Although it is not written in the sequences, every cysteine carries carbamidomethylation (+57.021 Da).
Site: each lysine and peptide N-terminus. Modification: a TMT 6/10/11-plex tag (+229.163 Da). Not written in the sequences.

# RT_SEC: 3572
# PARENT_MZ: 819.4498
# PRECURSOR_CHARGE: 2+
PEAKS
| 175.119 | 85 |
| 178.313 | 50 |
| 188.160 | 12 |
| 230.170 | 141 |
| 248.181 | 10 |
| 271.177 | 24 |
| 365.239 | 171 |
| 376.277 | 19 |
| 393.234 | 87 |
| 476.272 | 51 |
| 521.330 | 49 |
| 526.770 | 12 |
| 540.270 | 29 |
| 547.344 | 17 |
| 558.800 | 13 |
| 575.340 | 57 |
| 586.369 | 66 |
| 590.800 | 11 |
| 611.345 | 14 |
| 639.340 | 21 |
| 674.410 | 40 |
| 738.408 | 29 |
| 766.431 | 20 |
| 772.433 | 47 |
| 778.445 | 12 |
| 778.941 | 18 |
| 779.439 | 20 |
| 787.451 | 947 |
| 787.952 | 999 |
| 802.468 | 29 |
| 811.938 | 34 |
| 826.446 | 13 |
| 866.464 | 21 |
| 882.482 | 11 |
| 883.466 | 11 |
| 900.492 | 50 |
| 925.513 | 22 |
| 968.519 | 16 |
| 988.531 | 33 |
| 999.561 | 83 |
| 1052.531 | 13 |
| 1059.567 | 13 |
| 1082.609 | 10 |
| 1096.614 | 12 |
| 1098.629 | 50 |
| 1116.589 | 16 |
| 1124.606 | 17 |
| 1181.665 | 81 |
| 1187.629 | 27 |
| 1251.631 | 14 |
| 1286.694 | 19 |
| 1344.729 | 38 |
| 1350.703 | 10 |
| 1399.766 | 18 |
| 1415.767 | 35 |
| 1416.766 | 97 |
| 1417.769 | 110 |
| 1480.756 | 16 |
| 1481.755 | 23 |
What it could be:
  YM[+15.9949]VVQGEAGAVIR, 99%
Elemental formula: C69[13C]4H121N18[15N]O21S
Calculated mass: 1636.8810 Da
Error: +2.5 ppm
Intensity explained: 82%
Cleavages seen: 9 of 12
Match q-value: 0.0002
Fragment ions:
  175.119 y1
  230.170 whole tag
  271.177 y2-17
  365.239 a1
  393.234 b1
  476.272 b2-64
  540.270 b2
  575.340 b3-64
  586.369 y6
  611.345 a3
  639.340 b3
  674.410 b4-64
  738.408 b4
  772.433 y8
  787.451 p-64^2
  787.952 p-64^2+i
  802.468 b5-64
  866.464 b5
  882.482 y9-18
  883.466 y9-17
  900.492 y9
  988.531 b7-64
  999.561 y10
  1052.531 b7
  1059.567 b8-64
  1098.629 y11
  1116.589 b9-64
  1181.665 y12-64
  1187.629 b10-64
  1251.631 b10
  1286.694 b11-64
  1350.703 b11

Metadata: Species sampled: Arabidopsis thaliana. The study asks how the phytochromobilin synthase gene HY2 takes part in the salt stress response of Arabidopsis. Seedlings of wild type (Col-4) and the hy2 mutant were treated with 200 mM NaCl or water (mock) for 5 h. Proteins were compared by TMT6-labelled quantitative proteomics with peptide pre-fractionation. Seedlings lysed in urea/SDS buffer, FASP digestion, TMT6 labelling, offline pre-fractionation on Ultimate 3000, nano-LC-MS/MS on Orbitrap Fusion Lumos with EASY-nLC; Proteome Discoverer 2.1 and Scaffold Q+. Sample details: strain: Col-4; material: seedlings; genotype: wild type; medium: half-strength Murashige and Skoog, 1% sucrose, agar; fraction: 5. Peptides were produced with trypsin as the protease. How were the spectra acquired? On Orbitrap Fusion Lumos, using HCD.